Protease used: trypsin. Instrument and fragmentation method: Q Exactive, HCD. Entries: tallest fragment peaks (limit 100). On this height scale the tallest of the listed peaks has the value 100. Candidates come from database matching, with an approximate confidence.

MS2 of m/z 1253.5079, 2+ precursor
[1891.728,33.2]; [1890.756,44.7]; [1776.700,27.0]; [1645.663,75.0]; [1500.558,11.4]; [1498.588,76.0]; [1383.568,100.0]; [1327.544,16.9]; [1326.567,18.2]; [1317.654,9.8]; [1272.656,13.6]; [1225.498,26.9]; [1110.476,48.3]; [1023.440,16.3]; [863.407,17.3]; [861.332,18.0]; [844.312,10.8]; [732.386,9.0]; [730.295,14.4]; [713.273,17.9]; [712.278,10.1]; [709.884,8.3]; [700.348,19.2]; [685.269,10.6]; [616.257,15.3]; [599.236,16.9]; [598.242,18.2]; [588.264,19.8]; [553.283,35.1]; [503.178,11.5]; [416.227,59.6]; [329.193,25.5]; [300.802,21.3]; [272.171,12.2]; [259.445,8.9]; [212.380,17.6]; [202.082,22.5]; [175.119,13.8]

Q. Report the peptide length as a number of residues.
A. A total of 22 residues.

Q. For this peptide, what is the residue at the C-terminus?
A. Arginine, written R.

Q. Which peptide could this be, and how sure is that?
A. {"NSEDGLNMFDGTDSC[Carbamidomethyl]YFHSGPR": 0.99}

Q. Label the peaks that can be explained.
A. 175.119 (y1); 202.082 (b2); 272.171 (y2); 329.193 (y3); 416.227 (y4); 503.178 (b5); 553.283 (y5); 588.264 (a6); 598.242 (b6-H2O); 599.236 (b6-NH3); 616.257 (b6); 700.348 (y6); 712.278 (b7-H2O); 713.273 (b7-NH3); 730.295 (b7); 844.312 (b8-NH3); 861.332 (b8); 863.407 (y7); 1023.440 (y8); 1110.476 (y9); 1225.498 (y10); 1326.567 (y11); 1383.568 (y12); 1498.588 (y13); 1645.663 (y14); 1776.700 (y15); 1890.756 (y16)

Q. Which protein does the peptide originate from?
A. 1,4-alpha-glucan branching enzyme (Gbe1, A0A0G2JTB2), residues 295 to 316.

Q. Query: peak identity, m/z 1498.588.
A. You are looking at y13 at m/z 1498.588, which corresponds to the last 13 residues (DGTDSCYFHSGPR), charge 1+.

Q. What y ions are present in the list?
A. y1, y2, y3, y4, y5, y6, y7, y8, y9, y10, y11, y12, y13, y14, y15 and y16.